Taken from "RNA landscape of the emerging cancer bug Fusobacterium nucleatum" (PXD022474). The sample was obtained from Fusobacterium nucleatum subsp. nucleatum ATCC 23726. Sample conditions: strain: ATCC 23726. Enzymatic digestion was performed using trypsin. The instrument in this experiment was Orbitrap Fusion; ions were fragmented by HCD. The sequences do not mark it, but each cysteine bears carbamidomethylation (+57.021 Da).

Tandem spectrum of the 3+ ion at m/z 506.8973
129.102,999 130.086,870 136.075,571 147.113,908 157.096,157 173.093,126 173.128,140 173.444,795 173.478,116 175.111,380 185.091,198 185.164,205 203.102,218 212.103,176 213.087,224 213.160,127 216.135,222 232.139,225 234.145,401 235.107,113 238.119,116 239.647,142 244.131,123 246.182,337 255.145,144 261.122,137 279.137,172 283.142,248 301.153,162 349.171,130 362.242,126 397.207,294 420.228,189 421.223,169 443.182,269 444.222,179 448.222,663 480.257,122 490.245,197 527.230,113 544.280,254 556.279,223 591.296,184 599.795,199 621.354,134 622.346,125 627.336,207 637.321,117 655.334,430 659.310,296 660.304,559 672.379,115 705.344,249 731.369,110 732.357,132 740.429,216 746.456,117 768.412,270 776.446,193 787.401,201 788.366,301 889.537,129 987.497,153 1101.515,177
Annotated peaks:
- 147.113: y1
- 234.145: y2
- 397.207: y3
- 544.280: y4
- 659.310: y5
- 301.153: b3
- 448.222: b4
- 660.304: b6
- 129.102: y1-H2O
- 130.086: y1-NH3
- 216.135: y2-H2O
- 527.230: y9-H2O(2+)
- 283.142: b3-H2O
- 420.228: a4
- 136.075: imm(Y)
Candidates:
* KGDFPN[+0.9840]AEDFYSK: high, 98%
Molecular formula: C69H95N15O24
Precursor error: +1.7 ppm
Bond coverage: 8 of 12
Observed mass: 1517.670 Da
Order taken from the database: K1-D3, P5-N6, A7-E8